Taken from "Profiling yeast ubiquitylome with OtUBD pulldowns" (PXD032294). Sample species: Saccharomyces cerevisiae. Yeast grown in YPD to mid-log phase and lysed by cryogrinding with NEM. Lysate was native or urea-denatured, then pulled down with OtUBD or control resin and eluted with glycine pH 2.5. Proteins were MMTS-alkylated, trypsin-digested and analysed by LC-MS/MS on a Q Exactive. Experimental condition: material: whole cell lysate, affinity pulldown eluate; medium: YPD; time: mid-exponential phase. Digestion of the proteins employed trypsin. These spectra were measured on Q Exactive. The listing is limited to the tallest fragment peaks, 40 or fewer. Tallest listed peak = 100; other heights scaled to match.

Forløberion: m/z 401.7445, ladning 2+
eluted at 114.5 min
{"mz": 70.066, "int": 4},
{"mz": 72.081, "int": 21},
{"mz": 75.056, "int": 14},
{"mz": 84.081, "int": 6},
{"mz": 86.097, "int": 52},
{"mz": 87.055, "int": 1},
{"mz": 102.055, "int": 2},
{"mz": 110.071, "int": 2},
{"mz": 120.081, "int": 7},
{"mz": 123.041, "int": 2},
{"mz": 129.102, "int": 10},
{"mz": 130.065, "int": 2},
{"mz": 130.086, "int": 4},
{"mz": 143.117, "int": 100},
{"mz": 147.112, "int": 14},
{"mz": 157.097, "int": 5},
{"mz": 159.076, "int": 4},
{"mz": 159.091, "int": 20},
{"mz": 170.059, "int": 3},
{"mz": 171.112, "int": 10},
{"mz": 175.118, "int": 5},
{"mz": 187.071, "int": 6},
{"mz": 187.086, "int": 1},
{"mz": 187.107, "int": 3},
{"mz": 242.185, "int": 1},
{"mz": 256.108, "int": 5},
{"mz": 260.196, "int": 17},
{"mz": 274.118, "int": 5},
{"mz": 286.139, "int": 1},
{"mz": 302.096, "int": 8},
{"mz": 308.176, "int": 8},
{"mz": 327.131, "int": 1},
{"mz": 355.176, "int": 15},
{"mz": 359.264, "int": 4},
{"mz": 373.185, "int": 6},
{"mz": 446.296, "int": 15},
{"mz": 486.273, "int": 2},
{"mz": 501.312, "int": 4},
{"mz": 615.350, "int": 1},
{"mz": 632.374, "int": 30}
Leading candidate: GIWSVLK
Estimated probability: 0.50
Competing matches: GLWSVLK - 0.50
These differ only by I and L, which have the same mass.
Observed mass: 801.474 Da
Ion assignments for the first candidate:
a2 143.117
imm L/I 86.097
y5 632.374
imm V 72.081
imm W 159.091
y2 260.196
int. WSV-H2O 355.176
y4 446.296
y1 147.112
y1-H2O 129.102
b2 171.112
y5-NH3²⁺ 308.176
imm K-NH3 84.081
int. WSV 373.185
int. WS-H2O 256.108
int. WS 274.118
y3 359.264
y1-NH3 130.086
int. SV 187.107
int. IWSV 486.273
y2-H2O 242.185
y5-NH3 615.350